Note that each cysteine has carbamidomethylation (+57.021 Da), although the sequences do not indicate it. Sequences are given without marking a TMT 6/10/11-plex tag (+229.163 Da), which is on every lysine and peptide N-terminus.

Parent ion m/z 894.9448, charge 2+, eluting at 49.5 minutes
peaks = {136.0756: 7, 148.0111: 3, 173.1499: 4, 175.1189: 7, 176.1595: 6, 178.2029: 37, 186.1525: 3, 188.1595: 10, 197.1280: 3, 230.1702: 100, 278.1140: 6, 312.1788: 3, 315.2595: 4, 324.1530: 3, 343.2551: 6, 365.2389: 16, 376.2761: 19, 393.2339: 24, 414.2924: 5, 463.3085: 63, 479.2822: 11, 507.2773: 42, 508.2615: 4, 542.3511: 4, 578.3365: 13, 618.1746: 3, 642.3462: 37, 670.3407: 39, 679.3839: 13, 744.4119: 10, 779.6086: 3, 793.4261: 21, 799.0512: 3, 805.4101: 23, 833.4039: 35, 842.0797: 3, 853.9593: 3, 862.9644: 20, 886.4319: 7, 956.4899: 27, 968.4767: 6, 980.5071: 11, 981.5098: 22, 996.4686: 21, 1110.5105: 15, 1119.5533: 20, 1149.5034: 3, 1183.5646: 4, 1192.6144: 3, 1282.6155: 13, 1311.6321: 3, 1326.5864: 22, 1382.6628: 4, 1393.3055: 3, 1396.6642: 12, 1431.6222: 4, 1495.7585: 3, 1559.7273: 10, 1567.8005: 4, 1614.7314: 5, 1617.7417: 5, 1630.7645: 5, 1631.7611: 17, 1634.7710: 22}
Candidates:
  YNYYYNTDSK (prob. 99%)
Modifications: only the fixed ones; Formula: C77[13C]8H119N15[15N]2O25; Calculated monoisotopic mass: 1787.8772 Da; Error: -1.2 ppm; Intensity explained: 69%; Cleavages seen: 9 of 9; Stretches of unproven order: none
Explained peaks: 376.28 = y1; 463.31 = y2; 578.34 = y3; 679.38 = y4; 793.43 = y5; 956.49 = y6; 1119.55 = y7; 1282.62 = y8; 1396.66 = y9; 393.23 = b1; 507.28 = b2; 670.34 = b3; 833.40 = b4; 996.47 = b5; 1110.51 = b6; 1326.59 = b8; 365.24 = a1; 479.28 = a2; 642.35 = a3; 805.41 = a4; 968.48 = a5; 886.43 = precursor-NH3++; 278.11 = internal NY; 136.08 = immonium Y; 230.17 = whole tag

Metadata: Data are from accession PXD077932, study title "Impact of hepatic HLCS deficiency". The sample material stems from Mus musculus. Conditions of this sample: run type: fraction series; material: liver; genotype: Hlcs floxed; time: 24 h fasted; tmt mix: eGFP-injected control and iCre-injected Hlcs liver knockout; fraction: 4. enzyme=trypsin. Instrument and fragmentation method: Orbitrap Fusion Lumos, HCD.